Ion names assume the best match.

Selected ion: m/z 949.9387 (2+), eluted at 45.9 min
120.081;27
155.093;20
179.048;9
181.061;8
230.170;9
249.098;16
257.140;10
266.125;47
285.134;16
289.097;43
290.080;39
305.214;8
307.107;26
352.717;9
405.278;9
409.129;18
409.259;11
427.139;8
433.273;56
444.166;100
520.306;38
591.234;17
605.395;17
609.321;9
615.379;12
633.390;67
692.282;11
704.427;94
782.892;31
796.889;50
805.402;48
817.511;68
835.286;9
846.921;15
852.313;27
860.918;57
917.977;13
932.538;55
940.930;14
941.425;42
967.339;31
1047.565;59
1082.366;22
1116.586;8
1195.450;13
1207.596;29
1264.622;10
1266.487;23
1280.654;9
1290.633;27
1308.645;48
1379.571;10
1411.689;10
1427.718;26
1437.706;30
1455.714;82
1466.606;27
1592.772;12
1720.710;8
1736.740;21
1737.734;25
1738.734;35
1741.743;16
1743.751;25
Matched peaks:
179.048 → y1 +C[+57.0215]
307.107 → y2 +Q
444.166 → y3 +H
591.234 → y4 +F
692.282 → y5 +T
852.313 → y6 +C[+57.0215]
967.339 → y7 +D
1082.366 → y8 +D
1195.450 → y9 +I
1266.487 → y10 +A
1379.571 → y11 +I
1466.606 → y12 +S
433.273 → b1 +[+304.2071]-Q
520.306 → b2 +S
633.390 → b3 +I
704.427 → b4 +A
817.511 → b5 +I
932.538 → b6 +D
1047.565 → b7 +D
1207.596 → b8 +C[+57.0215]
1308.645 → b9 +T
1455.714 → b10 +F
1592.772 → b11 +H
796.889 → b11 2+
860.918 → b12 2+ +Q
289.097 → y2-H2O
290.080 → y2-NH3
427.139 → y3-NH3
835.286 → y6-NH3
615.379 → b3-H2O
1290.633 → b9-H2O
1437.706 → b10-H2O
405.278 → a1
605.395 → a3
1280.654 → a9
1427.718 → a10
940.930 → p-H2O 2+
941.425 → p-NH3 2+
257.140 → int(FH-CO)
266.125 → int(HQ)
285.134 → int(FH)
120.081 → Imm-F
305.214 → intact tag
Top candidate: [+304.2071]-QSIAIDDC[+57.0215]TFHQC[+57.0215]
Est. probability: 99%
Modified residues: a TMTpro tag on the N-terminus, carbamidomethylation on C8 and carbamidomethylation on C13
Elemental formula: C73[13C]7H124N20[15N]2O27S2
Error: +0.3 ppm
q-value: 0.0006
Protein match: AP-2 complex subunit mu (Ap2m1, P84091)
Organism: Mus musculus
Peptide ends: one end was not made by the enzyme
Residues whose order the peaks leave open: none

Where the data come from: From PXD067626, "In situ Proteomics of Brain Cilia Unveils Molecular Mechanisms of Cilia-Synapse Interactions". Origin (species): Mus musculus. Conditions of this sample: extract: streptavidin-enriched biotinylated proteins; fraction: fraction 4. Proteolytic enzyme: trypsin. The technique used to fragment the peptides was HCD.